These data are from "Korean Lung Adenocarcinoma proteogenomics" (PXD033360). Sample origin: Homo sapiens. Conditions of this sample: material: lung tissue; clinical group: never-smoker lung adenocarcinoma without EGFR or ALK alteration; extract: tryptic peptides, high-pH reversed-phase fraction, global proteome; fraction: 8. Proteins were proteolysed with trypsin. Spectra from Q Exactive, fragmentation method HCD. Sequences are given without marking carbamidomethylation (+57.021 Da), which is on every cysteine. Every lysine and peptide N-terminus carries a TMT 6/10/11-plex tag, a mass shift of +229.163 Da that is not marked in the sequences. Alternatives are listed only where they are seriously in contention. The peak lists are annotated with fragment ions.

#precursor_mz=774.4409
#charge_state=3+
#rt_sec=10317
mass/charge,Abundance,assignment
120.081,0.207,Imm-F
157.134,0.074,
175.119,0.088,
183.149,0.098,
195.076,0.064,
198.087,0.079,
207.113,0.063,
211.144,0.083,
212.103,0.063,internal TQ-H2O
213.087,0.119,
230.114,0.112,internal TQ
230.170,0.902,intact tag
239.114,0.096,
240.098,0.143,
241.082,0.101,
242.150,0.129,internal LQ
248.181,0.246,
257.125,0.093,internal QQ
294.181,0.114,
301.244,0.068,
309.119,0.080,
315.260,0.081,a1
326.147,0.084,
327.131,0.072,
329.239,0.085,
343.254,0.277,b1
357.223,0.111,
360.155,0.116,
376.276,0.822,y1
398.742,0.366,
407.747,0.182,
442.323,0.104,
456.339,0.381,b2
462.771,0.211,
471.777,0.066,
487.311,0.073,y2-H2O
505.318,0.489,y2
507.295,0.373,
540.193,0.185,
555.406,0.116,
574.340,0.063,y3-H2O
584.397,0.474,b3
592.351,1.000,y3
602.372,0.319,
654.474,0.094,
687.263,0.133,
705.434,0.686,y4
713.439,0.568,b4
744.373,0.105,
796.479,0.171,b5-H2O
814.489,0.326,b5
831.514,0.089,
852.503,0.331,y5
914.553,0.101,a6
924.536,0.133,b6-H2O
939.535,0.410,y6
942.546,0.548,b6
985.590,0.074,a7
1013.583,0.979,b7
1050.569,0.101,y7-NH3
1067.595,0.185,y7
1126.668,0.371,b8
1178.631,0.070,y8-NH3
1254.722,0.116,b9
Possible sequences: {"LLQETQALQQSFLSEK": "99%"}
Mods: only the fixed ones | Theoretical neutral mass: 2320.3044 Da | Precursor error: -1.5 ppm | Intensity explained: 70% | Bonds covered: 15 of 15 | Source protein: Plectin (PLEC, Q15149) | Position in protein: 2621-2636 | Protein's organism: Homo sapiens | Measured neutral mass: 2320.301 Da | Residues whose order the peaks leave open: none